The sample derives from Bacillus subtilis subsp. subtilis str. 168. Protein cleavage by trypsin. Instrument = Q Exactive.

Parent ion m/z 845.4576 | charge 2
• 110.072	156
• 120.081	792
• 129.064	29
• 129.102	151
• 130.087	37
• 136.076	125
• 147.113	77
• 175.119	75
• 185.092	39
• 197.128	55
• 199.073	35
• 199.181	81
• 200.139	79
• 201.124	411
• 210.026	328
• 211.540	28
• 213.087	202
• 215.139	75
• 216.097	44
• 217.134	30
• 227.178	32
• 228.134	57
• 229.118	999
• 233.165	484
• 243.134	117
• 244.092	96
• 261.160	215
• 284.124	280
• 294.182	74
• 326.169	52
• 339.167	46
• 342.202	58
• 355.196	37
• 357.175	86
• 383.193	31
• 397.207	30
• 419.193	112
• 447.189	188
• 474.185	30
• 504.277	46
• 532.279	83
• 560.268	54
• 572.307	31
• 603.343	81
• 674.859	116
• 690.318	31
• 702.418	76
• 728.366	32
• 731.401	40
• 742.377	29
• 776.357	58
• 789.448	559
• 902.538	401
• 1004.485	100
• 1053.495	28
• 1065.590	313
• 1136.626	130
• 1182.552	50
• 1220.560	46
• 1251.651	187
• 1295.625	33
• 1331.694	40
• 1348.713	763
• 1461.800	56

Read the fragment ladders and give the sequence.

With a charge of 2+, the precursor at m/z 845.4576 amounts to 1688.901 Da as a neutral molecule.

Stepping through the y ions from the C-terminus, beginning from water plus a proton (19.018):
y1 175.119: +156.101 = R
y(n) 504.277: +329.158 = residues not identified by this step
y(n) 603.343: +99.066 = V
y(n) 702.418: +99.075 = V
y(n) 789.448: +87.030 = S
y(n) 902.538: +113.090 = L/I
y(n) 1065.590: +163.052 = Y
y(n) 1136.626: +71.036 = A
y(n) 1251.651: +115.025 = D
y(n) 1348.713: +97.062 = P
y(n) 1461.800: +113.087 = L/I
Gap from the last y ion to MH+: 228.11 = a gap, perhaps D + L/I, or E + V, or M + P

b series (read from the N-terminus; start 1.007, a proton):
b2 229.118: +228.111 = a gap, perhaps D + L/I, or E + V, or M + P
b3 342.202: +113.084 = L/I

These singly charged ions give only part of the sequence: <gap 228.111>LPDAYLSVV<gap 329.158>R. Read L as L or I.

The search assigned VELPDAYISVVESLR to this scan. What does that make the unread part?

- VE: calculated 228.111, observed 228.111
- ESL: calculated 329.159, observed 329.158
Calculated mass 1688.899 Da; observed 1688.901 Da.

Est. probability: 99%
Peak labels: 136.08 (imm. Y) | 175.12 (y1) | 185.09 (internal-PD-CO) | 201.12 (a2) | 213.09 (internal-PD) | 215.14 (internal-EL-CO) | 229.12 (b2) | 243.13 (internal-EL) | 284.12 (internal-PDA) | 326.17 (internal-LPD) | 342.20 (b3) | 397.21 (internal-LPDA) | 447.19 (internal-PDAY) | 504.28 (y4) | 560.27 (internal-PDAYI) | 603.34 (y5) | 674.86 (y12 2+) | 702.42 (y6) | 731.40 (y13 2+) | 789.45 (y7) | 902.54 (y8) | 1065.59 (y9) | 1136.63 (y10) | 1251.65 (y11) | 1331.69 (y12-NH3) | 1348.71 (y12) | 1461.80 (y13)